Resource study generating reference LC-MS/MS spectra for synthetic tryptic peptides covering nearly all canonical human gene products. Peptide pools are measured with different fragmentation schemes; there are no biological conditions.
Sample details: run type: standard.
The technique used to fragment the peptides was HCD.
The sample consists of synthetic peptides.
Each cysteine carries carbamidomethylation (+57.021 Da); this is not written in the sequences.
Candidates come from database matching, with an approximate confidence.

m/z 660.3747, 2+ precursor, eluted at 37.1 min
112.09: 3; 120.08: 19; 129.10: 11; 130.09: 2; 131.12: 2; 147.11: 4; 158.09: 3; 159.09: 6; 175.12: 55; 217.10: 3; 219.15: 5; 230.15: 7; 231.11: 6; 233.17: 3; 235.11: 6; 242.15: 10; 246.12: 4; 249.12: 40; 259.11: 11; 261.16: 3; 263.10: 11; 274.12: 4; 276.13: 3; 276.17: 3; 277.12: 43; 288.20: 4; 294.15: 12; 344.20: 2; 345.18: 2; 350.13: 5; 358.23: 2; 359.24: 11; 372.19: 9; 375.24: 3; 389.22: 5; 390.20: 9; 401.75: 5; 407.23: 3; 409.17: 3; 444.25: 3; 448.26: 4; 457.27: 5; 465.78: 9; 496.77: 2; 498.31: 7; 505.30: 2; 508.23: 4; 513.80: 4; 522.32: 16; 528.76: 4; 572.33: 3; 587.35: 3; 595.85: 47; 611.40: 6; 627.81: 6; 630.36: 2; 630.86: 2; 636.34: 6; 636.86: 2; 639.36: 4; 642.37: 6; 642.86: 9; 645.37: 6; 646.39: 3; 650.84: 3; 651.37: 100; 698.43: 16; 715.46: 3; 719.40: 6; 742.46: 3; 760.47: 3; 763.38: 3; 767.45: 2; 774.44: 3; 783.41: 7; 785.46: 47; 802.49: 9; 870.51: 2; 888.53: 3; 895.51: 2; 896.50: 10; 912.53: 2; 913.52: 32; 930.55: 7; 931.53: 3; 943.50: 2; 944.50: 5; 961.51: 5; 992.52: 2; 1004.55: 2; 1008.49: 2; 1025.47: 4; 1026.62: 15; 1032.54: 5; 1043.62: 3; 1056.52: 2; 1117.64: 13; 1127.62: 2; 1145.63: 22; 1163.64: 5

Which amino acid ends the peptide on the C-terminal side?
Arginine, written R.

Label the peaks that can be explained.
175.12	y1
288.20	y2
359.24	y3
715.46	y6
358.23	y6^2
802.49	y7
401.75	y7^2
930.55	y8
465.78	y8^2
1043.62	y9
522.32	y9^2
595.85	y10^2
277.12	b2
390.20	b3
961.51	b8
1032.54	b9
1145.63	b10
158.09	y1-17
498.31	y4-17
611.40	y5-17
698.43	y6-17
785.46	y7-17
912.53	y8-18
913.52	y8-17
457.27	y8-17^2
513.80	y9-17^2
587.35	y10-17^2
259.11	b2-18
372.19	b3-18
943.50	b8-18
1127.62	b10-18
249.12	a2
1004.55	a9
651.37	precursor-18^2
233.17	FL-28 internal
242.15	LQ internal
261.16	FL internal
389.22	FLQ internal
112.09	imm R-17
120.08	imm F

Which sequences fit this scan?
EFLQSSLRALR
Probability correct: 0.99
Runners-up: none

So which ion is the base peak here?
m/z 651.37: precursor-18^2, the whole peptide after loss of water.